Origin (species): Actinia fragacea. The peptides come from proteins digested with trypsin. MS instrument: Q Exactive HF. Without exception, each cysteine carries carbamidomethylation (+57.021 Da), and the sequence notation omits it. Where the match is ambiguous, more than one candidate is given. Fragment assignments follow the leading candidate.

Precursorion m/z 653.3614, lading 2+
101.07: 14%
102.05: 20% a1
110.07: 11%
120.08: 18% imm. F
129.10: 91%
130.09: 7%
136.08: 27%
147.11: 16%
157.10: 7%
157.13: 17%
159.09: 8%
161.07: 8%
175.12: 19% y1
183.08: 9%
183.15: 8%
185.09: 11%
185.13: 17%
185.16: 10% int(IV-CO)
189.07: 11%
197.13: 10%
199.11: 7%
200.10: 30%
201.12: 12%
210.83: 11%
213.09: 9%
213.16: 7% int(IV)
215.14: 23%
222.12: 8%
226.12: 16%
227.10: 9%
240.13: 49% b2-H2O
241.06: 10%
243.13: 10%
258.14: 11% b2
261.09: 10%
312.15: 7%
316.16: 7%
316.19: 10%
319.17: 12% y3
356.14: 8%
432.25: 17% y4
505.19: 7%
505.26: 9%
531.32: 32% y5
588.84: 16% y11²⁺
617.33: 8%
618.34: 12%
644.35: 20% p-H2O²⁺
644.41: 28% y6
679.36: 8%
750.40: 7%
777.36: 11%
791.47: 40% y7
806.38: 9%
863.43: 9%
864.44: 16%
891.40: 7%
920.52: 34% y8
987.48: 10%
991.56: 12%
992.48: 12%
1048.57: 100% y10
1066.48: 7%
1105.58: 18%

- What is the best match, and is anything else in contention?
  EKGAEFIVLGSR 0.99

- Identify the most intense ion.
  Identity of m/z 1048.57: y10 - the last 10 residues (GAEFIVLGSR), charge 1+.

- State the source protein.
  Uncharacterized protein LOC116304096 (LOC116304096, A0A6P8IR66, Actinia tenebrosa), residues 113 to 124.